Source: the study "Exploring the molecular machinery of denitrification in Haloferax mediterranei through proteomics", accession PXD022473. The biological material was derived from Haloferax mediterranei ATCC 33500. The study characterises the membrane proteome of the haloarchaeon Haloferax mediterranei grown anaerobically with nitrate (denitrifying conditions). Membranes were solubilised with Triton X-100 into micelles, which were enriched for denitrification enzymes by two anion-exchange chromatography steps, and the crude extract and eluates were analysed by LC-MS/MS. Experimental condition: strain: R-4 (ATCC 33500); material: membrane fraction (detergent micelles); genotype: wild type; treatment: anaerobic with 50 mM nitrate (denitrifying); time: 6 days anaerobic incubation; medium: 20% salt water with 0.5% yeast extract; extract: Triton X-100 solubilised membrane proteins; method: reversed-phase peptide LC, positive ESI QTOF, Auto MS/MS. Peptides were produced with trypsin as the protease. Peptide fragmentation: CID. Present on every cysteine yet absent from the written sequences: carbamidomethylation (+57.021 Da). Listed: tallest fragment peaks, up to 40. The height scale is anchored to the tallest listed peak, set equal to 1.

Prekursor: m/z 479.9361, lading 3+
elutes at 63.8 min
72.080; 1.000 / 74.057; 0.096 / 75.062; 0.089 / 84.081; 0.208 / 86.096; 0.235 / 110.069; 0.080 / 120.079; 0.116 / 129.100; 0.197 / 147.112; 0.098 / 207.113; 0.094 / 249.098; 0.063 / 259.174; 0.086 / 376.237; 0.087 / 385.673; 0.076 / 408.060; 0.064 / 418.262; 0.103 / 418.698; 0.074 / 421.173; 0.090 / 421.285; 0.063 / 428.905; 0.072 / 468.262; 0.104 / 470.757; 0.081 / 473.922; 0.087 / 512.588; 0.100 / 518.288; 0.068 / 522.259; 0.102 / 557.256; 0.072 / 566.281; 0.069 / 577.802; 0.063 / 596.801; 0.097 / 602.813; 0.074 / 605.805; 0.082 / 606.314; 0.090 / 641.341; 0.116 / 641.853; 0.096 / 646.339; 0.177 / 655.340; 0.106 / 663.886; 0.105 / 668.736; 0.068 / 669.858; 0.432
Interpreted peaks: none made
Rank 1: unidentified
Neutral mass: 1436.786 Da